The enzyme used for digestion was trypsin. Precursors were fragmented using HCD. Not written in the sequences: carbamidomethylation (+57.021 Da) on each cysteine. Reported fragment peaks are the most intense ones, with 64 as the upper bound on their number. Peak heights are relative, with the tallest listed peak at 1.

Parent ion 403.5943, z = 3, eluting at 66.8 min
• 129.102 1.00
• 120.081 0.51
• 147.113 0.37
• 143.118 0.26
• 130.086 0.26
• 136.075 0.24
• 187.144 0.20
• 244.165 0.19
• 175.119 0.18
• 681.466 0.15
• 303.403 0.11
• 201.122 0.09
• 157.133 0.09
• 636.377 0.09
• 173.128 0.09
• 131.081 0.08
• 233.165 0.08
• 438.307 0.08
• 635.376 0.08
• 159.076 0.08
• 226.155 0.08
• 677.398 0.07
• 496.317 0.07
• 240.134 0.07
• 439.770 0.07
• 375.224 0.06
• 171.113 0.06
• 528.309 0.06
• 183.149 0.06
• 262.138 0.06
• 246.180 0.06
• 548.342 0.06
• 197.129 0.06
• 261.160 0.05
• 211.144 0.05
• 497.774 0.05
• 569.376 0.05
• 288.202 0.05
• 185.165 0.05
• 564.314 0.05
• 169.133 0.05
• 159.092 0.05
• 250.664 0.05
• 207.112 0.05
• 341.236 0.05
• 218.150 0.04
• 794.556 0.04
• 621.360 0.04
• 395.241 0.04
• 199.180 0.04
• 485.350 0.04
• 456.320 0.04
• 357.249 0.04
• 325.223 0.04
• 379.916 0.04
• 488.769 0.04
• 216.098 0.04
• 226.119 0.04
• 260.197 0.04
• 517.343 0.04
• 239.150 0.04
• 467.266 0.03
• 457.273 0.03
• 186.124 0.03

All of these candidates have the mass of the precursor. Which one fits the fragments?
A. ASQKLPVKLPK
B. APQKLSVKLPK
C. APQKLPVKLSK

ASQKLPVKLPK, labeled A.

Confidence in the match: very strong, 99%
What each peak is: y1-H2O 129.102, y1-NH3 130.086, a2 131.081, y1 147.113, b2 159.076, y2-H2O 226.155, y2 244.165, int(PVK) 325.223, y6(2+) 341.236, y3 357.249, y10(3+) 379.916, int(KLPV) 438.307, int(SQKL) 457.273, y4 485.350, y9-NH3(2+) 517.343, b5 528.309, y10(2+) 569.376, y6 681.466, y7 794.556